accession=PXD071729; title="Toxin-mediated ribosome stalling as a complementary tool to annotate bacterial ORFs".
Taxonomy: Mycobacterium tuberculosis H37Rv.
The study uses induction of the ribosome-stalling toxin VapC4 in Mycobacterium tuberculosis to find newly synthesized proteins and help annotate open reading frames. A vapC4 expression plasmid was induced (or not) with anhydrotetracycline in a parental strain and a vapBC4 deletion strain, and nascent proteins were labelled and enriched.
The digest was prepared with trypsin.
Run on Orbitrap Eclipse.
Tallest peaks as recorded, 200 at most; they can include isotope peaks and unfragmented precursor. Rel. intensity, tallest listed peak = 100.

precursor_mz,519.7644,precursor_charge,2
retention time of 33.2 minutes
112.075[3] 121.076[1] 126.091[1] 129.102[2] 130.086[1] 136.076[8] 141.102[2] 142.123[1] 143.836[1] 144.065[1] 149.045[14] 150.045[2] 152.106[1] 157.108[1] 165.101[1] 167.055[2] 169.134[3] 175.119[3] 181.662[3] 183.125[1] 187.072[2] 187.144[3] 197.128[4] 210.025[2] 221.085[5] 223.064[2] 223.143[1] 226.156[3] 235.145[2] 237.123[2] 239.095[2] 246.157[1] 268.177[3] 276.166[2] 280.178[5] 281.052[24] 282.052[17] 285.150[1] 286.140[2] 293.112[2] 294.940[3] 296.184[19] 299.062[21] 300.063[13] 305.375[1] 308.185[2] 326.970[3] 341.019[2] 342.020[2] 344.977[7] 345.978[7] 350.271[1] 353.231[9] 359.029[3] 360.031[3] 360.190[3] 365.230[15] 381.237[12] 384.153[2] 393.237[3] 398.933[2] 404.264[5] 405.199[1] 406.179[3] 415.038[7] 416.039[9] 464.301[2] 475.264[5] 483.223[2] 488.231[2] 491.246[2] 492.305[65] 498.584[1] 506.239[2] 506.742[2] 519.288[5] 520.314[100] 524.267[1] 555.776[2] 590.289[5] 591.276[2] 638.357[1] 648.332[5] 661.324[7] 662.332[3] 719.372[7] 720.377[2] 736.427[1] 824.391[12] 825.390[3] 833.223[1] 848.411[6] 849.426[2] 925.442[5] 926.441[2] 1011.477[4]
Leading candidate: ITYADTQAR (strong, 90%)
Modifications: none | Monoisotopic mass: 1037.5142 Da | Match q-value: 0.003
Labelled peaks:
| m/z | ion |
|---|---|
| 136.08 | immonium Y |
| 157.11 | y1-H2O |
| 175.12 | y1 |
| 187.14 | a2 |
| 197.13 | b2-H2O |
| 246.16 | y2 |
| 360.19 | b3-H2O |
| 475.26 | y4 |
| 590.29 | y5 |
| 661.32 | y6 |
| 662.33 | y6 M+1 |
| 824.39 | y7 |
| 825.39 | y7 M+1 |
| 925.44 | y8 |
| 926.44 | y8 M+1 |